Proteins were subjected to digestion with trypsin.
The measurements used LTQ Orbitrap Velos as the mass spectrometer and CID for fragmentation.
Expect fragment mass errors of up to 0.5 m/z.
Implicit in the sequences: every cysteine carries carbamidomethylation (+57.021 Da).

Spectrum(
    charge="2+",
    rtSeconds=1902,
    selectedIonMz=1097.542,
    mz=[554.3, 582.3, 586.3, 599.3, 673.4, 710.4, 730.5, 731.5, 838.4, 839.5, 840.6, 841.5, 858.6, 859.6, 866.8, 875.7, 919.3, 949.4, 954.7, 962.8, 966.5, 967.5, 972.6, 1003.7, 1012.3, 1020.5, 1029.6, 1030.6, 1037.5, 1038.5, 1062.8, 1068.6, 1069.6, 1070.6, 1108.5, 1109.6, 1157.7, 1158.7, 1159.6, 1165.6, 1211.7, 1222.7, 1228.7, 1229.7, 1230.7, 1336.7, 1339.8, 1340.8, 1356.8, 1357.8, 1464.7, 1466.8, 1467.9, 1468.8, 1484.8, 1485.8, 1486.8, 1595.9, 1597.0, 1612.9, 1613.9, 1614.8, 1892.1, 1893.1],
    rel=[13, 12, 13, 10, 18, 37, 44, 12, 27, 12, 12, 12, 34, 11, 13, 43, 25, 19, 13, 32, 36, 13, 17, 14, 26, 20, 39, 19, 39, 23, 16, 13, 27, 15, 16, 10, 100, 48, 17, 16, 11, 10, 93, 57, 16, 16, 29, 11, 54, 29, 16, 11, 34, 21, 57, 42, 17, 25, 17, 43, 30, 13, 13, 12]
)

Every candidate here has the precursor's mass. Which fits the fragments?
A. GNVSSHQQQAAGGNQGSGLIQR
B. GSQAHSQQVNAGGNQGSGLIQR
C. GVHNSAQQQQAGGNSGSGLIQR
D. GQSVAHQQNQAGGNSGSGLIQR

Best fit: A
How many b and y ions does each candidate match? 28 for A, 16 for B, 6 for C and 8 for D.

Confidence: almost certain, 99%
Interpreted peaks:
- 554.3: a(6)+
- 582.3: b(6)+
- 586.3: y(5)+
- 673.4: y(6)+
- 710.4: b(7)+
- 730.5: y(7)+
- 731.5: y(7)+ isotope
- 838.4: b(8)+
- 839.5: b(8)+ isotope
- 840.6: y(8)-H2O+
- 841.5: y(8)-NH3+
- 858.6: y(8)+
- 859.6: y(8)+ isotope
- 875.7: y(17)++
- 919.3: y(18)++
- 949.4: b(9)-NH3+
- 954.7: y(9)-H2O+
- 962.8: y(19)++
- 966.5: b(9)+
- 967.5: b(9)+ isotope
- 972.6: y(9)+
- 1012.3: y(20)++
- 1020.5: b(10)-NH3+
- 1029.6: y(10)+
- 1030.6: y(10)+ isotope
- 1037.5: b(10)+
- 1038.5: b(10)+ isotope
- 1068.6: y(11)-H2O+
- 1108.5: b(11)+
- 1109.6: b(11)+ isotope
- 1157.7: y(12)+
- 1158.7: y(12)+ isotope
- 1165.6: b(12)+
- 1211.7: y(13)-NH3+
- 1222.7: b(13)+
- 1228.7: y(13)+
- 1229.7: y(13)+ isotope
- 1336.7: b(14)+
- 1339.8: y(14)-NH3+
- 1340.8: y(14)-NH3+ isotope
- 1356.8: y(14)+
- 1357.8: y(14)+ isotope
- 1464.7: b(15)+
- 1466.8: y(15)-H2O+
- 1484.8: y(15)+
- 1485.8: y(15)+ isotope
- 1595.9: y(16)-NH3+
- 1597.0: y(16)-NH3+ isotope
- 1612.9: y(16)+
- 1613.9: y(16)+ isotope
- 1892.1: b(20)+
- 1893.1: b(20)+ isotope